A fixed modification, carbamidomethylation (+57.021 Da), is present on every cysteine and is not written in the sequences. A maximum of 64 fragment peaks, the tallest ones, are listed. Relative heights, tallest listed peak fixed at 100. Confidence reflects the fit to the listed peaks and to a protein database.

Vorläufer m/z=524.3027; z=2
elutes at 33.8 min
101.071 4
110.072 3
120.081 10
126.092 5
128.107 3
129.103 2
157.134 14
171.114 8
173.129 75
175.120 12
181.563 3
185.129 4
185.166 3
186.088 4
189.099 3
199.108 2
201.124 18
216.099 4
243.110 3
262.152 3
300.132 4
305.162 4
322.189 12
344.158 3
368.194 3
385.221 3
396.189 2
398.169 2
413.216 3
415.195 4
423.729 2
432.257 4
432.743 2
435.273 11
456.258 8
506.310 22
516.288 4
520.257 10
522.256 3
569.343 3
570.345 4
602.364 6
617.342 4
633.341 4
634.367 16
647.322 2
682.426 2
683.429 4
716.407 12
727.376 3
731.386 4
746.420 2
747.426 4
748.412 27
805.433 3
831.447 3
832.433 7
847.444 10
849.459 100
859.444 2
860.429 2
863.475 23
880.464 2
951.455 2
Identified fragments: y1 +R 175.120, y2 +S 262.152, y3 +K[Acetyl] 432.257, y4 +K[Acetyl] 602.364, y5 +N 716.407, y6 +F 863.475, b2 +AI 185.129, y6-NH3++ 423.729, b6-NH3++ 385.221, a2 157.134, Imm-F 120.081, Imm-K(ac)-NH3 126.092
Best candidate: AIFNK[Acetyl]K[Acetyl]SR
How sure: 0.90
Competing matches: -
Formula: C47H78N14O13
Calculated mass: 1046.5873 Da
Mass error: +3.4 ppm
Matched intensity: 18%
Bonds covered: 6 of 7
Measured neutral mass: 1046.591 Da

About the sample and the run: Organism(s): Saccharomyces cerevisiae. The sample: material: cells; medium: medium lacking leucine and uracil. The protein sample was treated with trypsin for digestion. Data were collected with HCD fragmentation on Orbitrap Eclipse.